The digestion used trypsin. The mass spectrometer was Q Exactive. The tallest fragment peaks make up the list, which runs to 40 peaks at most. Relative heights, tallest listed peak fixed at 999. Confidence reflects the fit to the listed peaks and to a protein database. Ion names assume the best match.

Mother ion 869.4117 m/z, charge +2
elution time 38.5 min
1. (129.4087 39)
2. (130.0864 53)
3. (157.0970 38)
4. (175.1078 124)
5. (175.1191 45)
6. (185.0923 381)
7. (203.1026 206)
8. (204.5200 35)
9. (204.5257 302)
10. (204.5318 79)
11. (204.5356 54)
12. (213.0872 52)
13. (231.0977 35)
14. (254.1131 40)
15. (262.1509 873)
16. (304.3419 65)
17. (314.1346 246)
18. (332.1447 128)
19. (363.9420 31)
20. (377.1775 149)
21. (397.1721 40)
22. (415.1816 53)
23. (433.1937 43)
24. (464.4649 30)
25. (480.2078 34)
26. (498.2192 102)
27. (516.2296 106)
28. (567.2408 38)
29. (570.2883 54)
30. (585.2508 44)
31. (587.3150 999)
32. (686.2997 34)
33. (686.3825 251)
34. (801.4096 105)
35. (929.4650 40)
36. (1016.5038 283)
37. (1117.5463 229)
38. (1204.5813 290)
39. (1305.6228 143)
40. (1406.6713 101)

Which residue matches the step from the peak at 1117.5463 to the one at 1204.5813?
The gap amounts to 87.0350; the matching residue is serine (S) at residue mass 87.0320.

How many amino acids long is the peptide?
Peptide length = 16 residues.

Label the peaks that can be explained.
175.12	y1
262.15	y2
377.18	y3
587.32	y5
686.38	y6
801.41	y7
929.47	y8
1016.50	y9
1117.55	y10
1204.58	y11
1305.62	y12
1406.67	y13
203.10	b2
332.14	b3
433.19	b4
570.29	y5-NH3
185.09	b2-H2O
314.13	b3-H2O
415.18	b4-H2O
516.23	b5-H2O
175.11	a2
213.09	internal TE-H2O
231.10	internal TE

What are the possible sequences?
TTETTSTSQDVPIDSR [0.99]